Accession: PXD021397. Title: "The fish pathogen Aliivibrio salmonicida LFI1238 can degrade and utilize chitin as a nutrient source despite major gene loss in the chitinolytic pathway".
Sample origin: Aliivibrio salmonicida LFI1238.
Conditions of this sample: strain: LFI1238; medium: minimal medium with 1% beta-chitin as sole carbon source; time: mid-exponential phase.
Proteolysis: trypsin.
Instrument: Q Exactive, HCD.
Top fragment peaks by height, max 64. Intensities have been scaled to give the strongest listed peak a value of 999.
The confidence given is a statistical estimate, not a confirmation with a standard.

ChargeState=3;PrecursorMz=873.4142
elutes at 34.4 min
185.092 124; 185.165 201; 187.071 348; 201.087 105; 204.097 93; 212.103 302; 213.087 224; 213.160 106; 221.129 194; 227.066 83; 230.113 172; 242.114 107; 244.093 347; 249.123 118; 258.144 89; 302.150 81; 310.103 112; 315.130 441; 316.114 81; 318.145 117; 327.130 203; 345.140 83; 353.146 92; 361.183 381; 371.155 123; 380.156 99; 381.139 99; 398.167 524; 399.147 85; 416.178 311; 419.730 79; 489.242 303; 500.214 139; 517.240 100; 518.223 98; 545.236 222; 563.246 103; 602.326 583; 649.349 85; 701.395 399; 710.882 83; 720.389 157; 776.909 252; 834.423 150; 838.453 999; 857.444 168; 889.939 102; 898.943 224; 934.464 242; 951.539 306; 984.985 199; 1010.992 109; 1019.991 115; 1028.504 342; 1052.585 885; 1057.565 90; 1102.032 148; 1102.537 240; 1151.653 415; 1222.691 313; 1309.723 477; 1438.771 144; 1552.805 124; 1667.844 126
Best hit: ADQTFSTAEDNQ[Deamidated]SAVTIHVLQGER
How sure: 60%
Close rivals: ADQTFSTAEDN[Deamidated]QSAVTIHVLQGER (35%)
Positional isomers that this scan does not fully resolve.
Source protein: Chaperone protein DnaK (dnaK, B6EKA1) | Protein's organism: Aliivibrio salmonicida
Ions assigned, assuming the first:
361.183,y3
489.242,y4
602.326,y5
701.395,y6
838.453,y7
419.730,y7(2+)
951.539,y8
1052.585,y9
1151.653,y10
1222.691,y11
1309.723,y12
1438.771,y13
1552.805,y14
776.909,y14(2+)
1667.844,y15
834.423,y15(2+)
898.943,y16(2+)
934.464,y17(2+)
984.985,y18(2+)
1028.504,y19(2+)
1102.032,y20(2+)
187.071,b2
315.130,b3
416.178,b4
563.246,b5
710.882,y13-18(2+)
889.939,y16-18(2+)
1019.991,y19-17(2+)
398.167,b4-18
399.147,b4-17
545.236,b5-18
185.165,int. VL-28
201.087,int. AE
212.103,int. QT-18
213.160,int. VL
221.129,int. TF-28
230.113,int. QT
244.093,int. DQ
249.123,int. TF
258.144,int. SAV
316.114,int. AED
327.130,int. DQT-18
345.140,int. DQT
1102.537,y20(2+) M+1